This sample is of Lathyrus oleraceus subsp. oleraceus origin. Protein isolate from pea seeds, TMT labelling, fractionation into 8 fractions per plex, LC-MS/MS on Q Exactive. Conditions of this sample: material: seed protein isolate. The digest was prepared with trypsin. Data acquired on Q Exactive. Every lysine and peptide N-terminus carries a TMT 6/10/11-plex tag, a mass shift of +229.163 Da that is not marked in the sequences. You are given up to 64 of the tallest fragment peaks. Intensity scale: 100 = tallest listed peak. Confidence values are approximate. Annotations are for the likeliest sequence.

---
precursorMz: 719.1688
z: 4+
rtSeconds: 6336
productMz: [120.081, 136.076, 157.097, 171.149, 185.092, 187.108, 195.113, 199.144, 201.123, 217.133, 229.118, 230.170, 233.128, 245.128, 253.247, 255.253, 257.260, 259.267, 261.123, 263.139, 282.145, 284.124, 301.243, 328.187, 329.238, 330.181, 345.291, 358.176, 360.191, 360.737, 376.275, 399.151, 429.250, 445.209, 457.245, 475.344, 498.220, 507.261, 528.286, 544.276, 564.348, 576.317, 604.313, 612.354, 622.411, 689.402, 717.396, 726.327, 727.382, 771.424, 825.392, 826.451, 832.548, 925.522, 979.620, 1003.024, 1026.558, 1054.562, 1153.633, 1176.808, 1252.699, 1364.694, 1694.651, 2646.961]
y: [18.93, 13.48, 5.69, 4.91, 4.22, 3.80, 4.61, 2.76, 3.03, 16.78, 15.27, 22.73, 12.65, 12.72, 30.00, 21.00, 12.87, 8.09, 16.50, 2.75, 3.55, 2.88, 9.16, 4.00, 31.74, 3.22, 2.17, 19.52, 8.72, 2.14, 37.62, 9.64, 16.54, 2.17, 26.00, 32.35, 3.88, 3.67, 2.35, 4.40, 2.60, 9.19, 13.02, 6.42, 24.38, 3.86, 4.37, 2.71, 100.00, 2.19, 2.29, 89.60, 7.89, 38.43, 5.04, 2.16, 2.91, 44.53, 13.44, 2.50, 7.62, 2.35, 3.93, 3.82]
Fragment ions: 120.081: Imm-F; 136.076: Imm-Y; 157.097: SP-CO internal; 171.149: VV-CO internal; 185.092: SP internal; 187.108: VS internal; 195.113: PP internal; 199.144: VV internal; 201.123: VE-CO internal; 217.133: PF-CO internal; 229.118: VE internal; 230.170: cleaved tag; 233.128: PY-CO internal; 245.128: PF internal; 261.123: PY internal; 263.139: YV internal; 282.145: SPP internal; 284.124: PGE internal; 301.243: a1; 328.187: VVE internal; 329.238: b1; 358.176: PPY internal; 360.191: PYV internal; 376.275: y1; 399.151: PGED internal; 445.209: SPPY internal; 457.245: PPYV internal; 475.344: y2; 498.220: PGEDV internal; 507.261: PYVF internal; 604.313: PPYVF internal; 612.354: b4; 622.411: y3; 717.396: PPYVFL internal; 727.382: b5; 826.451: b6; 832.548: y5; 925.522: b7; 979.620: y6; 1054.562: b8; 1153.633: b9; 1252.699: b10
Peptide: VPGEDVVEVVVSPPYVFLPFVK [very strong, 99%]
Chemical formula: C134[13C]8H219N25[15N]2O35
Precursor error: +2.3 ppm
Share of listed intensity explained: 83%
Bonds covered: 13 of 21
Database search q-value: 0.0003
Measured neutral mass: 2872.646 Da
Order not shown by the fragments: P2-E4, V11-V16, L18-P19